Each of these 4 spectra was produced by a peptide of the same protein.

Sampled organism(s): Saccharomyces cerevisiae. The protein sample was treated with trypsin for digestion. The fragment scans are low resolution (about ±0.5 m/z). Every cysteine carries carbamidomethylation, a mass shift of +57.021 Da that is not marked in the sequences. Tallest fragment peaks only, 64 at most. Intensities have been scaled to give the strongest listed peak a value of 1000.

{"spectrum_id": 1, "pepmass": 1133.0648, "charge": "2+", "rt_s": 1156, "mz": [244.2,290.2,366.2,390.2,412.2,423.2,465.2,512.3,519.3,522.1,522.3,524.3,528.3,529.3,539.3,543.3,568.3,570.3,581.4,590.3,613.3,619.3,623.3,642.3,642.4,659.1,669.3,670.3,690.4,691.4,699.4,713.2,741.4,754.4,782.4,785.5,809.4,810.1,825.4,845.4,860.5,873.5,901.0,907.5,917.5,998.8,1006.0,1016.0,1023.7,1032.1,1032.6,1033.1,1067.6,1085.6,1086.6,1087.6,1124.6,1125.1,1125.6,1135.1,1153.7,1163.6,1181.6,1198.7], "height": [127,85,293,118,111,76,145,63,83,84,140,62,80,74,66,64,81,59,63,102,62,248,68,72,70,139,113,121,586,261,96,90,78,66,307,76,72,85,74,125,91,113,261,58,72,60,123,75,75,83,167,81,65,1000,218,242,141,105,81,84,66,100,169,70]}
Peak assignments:
390.2,y3 +EKN
619.3,y6 +TGA
690.4,y7 +A
860.5,y9 +GI
917.5,y10 +G
1085.6,y12 +PA
543.3,y12 2+
1198.7,y13 +I
901.0,y19 2+
1032.1,y21 2+ +YV
366.2,b3 +SDY
465.2,b4 +V
522.3,b5 +G
669.3,b6 +F
782.4,b7 +I
244.2,y2-NH3
785.5,y8-H2O
1181.6,y13-NH3
1163.6,b11-NH3
754.4,a7
691.4,y7 isotope
1086.6,y12 isotope
Leading candidate: SDYVGFINNGIPAGGIATGAEKN [99%]

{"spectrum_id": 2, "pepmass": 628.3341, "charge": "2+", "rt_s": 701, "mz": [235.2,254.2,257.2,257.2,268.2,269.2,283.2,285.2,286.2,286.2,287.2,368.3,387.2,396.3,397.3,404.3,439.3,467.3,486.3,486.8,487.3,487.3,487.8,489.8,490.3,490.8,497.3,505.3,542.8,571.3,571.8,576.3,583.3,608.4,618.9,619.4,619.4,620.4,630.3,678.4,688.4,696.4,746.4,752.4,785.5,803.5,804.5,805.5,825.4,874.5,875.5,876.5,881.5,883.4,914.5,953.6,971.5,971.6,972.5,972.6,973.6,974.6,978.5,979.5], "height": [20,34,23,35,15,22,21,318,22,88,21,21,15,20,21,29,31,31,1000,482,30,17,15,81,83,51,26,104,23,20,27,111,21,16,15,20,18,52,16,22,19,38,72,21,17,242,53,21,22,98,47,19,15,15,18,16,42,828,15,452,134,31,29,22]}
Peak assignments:
404.3,y4
505.3,y5 +T
576.3,y6 +A
746.4,y8 +GI
803.5,y9 +G
874.5,y10 +A
971.6,y11 +P
486.3,y11 2+
542.8,y12 2+ +I
285.2,b3 +NGI
257.2,a3
619.4,p-H2O 2+
804.5,y9 isotope
875.5,y10 isotope
972.5,y11 isotope
Leading candidate: NGIPAGGIATGAEK [99%]

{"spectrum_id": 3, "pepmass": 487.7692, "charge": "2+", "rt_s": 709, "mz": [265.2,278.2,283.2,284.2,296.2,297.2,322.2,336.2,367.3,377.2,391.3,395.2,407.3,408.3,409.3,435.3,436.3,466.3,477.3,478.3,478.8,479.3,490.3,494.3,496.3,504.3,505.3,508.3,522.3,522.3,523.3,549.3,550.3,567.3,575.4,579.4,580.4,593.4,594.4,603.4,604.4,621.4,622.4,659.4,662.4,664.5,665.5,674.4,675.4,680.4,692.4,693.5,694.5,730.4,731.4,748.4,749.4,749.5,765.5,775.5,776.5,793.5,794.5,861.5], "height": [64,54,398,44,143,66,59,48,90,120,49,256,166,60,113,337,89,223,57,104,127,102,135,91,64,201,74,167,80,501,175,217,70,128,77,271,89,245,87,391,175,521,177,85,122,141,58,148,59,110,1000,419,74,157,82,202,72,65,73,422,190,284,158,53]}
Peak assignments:
283.2,y2 +TY
748.4,y7
861.5,y8 +I
435.3,b4
522.3,b5 +S
621.4,b6 +V
692.4,b7 +A
793.5,b8 +T
265.2,y2-H2O
336.2,y3-H2O
659.4,y6-H2O
730.4,y7-H2O
504.3,b5-H2O
603.4,b6-H2O
674.4,b7-H2O
775.5,b8-H2O
407.3,a4
494.3,a5
593.4,a6
664.5,a7
765.5,a8
478.8,p-H2O 2+
436.3,b4 isotope
523.3,b5 isotope
604.4,b6-H2O isotope
622.4,b6 isotope
693.5,b7 isotope
731.4,y7-H2O isotope
749.4,y7 isotope
776.5,b8-H2O isotope
794.5,b8 isotope
Leading candidate: LIAHSVATY [99%]

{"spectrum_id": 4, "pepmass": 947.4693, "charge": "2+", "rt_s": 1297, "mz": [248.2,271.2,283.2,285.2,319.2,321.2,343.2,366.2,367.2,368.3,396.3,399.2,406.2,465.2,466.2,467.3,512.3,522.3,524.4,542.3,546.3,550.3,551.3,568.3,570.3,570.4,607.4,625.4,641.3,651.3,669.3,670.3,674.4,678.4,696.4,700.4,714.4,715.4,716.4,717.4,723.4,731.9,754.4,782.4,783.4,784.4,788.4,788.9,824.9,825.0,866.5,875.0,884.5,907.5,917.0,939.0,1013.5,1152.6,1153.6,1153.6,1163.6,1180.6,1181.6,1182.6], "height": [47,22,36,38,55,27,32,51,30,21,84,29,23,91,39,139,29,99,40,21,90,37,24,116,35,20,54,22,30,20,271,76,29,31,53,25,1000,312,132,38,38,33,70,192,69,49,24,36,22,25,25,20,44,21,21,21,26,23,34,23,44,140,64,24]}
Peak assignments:
248.2,y3 +TGA
319.2,y4 +A
546.3,y7 +GGI
714.4,y9 +PA
884.5,y11 +GI
366.2,b3 +SDY
465.2,b4 +V
522.3,b5 +G
669.3,b6 +F
782.4,b7 +I
1180.6,b11
696.4,y9-H2O
866.5,y11-H2O
651.3,b6-H2O
1163.6,b11-NH3
641.3,a6
754.4,a7
1152.6,a11
466.2,b4 isotope
670.3,b6 isotope
715.4,y9 isotope
783.4,b7 isotope
1181.6,b11 isotope
Leading candidate: SDYVGFINNGIPAGGIATGA [99%]

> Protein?
Aminopeptidase Y (APE3, P37302).

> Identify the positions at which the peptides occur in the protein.
SDYVGFINNGIPAGGIATGA (437-456), SDYVGFINNGIPAGGIATGAEKN (437-459), NGIPAGGIATGAEK (445-458), LIAHSVATY (492-500).

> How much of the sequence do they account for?
6% of the protein: 32 of 537 residues.